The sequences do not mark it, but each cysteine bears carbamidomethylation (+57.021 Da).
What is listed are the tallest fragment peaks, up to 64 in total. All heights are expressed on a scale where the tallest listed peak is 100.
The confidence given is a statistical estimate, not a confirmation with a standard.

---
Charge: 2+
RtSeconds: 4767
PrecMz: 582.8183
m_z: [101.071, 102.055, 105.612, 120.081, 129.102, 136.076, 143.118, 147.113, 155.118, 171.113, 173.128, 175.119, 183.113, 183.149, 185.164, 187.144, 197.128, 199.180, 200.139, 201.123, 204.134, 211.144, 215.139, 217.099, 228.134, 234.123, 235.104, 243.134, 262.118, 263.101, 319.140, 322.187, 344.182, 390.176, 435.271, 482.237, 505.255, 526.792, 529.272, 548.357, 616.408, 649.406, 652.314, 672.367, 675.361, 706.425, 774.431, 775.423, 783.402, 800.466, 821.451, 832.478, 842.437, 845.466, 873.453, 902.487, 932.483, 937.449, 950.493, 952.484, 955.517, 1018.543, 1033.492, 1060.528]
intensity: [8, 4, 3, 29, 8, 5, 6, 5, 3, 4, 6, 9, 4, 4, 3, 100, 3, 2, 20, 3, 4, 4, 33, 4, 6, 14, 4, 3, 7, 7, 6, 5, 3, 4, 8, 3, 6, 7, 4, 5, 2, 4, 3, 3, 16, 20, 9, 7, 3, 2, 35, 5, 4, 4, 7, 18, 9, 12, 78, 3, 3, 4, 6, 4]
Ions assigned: y1 +R 175.119, y2 +F 322.187, y3 +L 435.271, y4 +I 548.357, y5 +T 649.406, y6 +G 706.425, y7 +D 821.451, y8 +E 950.493, b2 +TL 215.139, b3 +E 344.182, y8-18 932.483, b2-18 197.128, a2 187.144, internal LE 243.134, immonium E 102.055, immonium F 120.081
Candidate: TLEDGTILFR (confidence 0.99)
Molecular formula: C52H85N13O17; Calculated monoisotopic mass: 1163.6186 Da; Precursor mass error: +2.9 ppm; Bonds covered: 8 of 9; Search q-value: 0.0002; Neutral mass: 1163.622 Da; Residues whose order the peaks leave open: T1-L2
Apparently also in the isolation window: NFGAVGIGLCR [z=2] - b2 262.118, b3 319.140, b4 390.176, y4 505.255, y6 675.361, y7 774.431, y8 845.466, y9 902.487

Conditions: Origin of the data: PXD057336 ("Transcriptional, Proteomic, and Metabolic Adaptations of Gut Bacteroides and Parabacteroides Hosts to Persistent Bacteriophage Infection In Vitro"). Digestion was done with trypsin. The instrument was Orbitrap Exploris 480, and the fragmentation method was HCD.